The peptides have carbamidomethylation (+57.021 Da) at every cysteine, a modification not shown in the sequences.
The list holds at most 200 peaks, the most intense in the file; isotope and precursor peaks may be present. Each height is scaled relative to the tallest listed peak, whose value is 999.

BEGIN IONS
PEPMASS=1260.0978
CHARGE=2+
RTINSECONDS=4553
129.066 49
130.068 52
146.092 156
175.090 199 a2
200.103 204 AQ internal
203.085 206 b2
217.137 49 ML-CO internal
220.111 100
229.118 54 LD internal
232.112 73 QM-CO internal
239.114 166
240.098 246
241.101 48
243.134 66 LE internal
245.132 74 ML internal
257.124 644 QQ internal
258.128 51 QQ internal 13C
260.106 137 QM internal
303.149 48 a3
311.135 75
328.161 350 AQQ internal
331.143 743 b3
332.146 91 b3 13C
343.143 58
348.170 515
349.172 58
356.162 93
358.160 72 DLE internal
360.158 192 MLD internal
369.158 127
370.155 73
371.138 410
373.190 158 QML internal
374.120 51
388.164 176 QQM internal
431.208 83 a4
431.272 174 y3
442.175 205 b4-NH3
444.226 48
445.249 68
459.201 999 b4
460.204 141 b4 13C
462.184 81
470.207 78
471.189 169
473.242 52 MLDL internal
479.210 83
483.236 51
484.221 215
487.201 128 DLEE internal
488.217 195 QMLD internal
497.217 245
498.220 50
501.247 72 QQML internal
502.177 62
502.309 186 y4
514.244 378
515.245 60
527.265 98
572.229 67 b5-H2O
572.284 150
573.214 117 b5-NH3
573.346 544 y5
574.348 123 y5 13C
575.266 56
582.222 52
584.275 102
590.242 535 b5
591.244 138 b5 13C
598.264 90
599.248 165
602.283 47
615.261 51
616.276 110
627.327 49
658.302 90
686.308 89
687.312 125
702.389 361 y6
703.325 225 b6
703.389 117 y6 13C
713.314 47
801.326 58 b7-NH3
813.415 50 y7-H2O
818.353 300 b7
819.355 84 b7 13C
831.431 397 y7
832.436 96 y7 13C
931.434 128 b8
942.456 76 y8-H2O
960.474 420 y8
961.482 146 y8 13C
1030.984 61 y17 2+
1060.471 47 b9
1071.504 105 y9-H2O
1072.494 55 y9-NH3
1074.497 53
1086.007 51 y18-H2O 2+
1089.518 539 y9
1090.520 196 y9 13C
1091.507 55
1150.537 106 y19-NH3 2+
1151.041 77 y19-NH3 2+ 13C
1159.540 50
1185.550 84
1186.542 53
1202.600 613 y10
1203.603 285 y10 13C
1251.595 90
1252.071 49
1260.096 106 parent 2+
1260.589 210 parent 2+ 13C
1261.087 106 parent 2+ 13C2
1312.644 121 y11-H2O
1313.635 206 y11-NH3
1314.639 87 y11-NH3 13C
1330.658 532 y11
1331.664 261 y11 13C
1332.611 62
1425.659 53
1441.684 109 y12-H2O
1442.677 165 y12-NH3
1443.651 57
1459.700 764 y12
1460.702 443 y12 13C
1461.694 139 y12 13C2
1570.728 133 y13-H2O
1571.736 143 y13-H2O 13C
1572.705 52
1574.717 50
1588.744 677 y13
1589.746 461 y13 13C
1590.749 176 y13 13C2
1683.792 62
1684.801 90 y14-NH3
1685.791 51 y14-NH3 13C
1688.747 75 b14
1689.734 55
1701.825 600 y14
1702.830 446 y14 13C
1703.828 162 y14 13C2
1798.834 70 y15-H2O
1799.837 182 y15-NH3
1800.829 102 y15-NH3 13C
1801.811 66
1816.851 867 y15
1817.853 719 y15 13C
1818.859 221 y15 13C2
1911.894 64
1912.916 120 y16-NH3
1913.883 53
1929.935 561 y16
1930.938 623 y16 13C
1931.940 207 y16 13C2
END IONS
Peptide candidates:
1. MAQQMLDLEEQLEEEEAARQK [99%]
Modifications: none
Monoisotopic mass: 2518.1680 Da
Precursor mass error: +5.2 ppm
Matched intensity: 78%
Protein: Myosin-11 (MYH11, P35749)
Protein's organism: Homo sapiens
Measured neutral mass: 2518.181 Da
Order not fixed by the main ion series: M1-A2, R19-K21

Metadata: This sample is of Homo sapiens origin. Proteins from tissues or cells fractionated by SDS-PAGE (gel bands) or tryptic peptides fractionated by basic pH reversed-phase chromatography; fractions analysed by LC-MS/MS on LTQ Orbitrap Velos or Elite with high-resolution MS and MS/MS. The sample: clinical group: histologically normal; time: adult; material: gallbladder; extract: basic reversed-phase peptide fractionation; method: basic reversed-phase fractionation, LTQ Orbitrap Elite; fraction: 24. Proteolysis: trypsin. Fragmentation used: HCD.